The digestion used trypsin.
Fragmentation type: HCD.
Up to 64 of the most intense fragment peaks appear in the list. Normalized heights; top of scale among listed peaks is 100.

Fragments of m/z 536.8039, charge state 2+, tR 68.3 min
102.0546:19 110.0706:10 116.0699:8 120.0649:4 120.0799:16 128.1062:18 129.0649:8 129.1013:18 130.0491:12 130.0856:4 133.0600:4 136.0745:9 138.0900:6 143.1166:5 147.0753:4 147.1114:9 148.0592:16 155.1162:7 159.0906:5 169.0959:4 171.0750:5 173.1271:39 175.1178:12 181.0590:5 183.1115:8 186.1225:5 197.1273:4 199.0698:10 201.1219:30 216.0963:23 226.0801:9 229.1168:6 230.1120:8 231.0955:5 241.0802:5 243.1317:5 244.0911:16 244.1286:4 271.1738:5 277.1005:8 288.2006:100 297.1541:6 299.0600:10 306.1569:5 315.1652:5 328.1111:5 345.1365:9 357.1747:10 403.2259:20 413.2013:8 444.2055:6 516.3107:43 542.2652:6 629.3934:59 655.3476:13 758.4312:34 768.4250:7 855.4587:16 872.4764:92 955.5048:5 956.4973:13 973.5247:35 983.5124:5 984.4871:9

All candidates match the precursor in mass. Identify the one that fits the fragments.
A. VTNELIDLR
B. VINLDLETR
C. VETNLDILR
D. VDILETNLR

Answer: A

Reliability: secure, 99%
Peak labels:
imm(E)	102.0546
a2	173.1271
y1	175.1178
b2-18	183.1115
b2	201.1219
internal TN	216.0963
internal NE-18	226.0801
internal ID	229.1168
internal EL	243.1317
internal NE	244.0911
y2-17	271.1738
y2	288.2006
b3-18	297.1541
b3	315.1652
internal TNE	345.1365
internal NEL	357.1747
y3	403.2259
b4	444.2055
y4	516.3107
y5	629.3934
y6	758.4312
y7-17	855.4587
y7	872.4764
y8-18	955.5048
y8-17	956.4973
y8	973.5247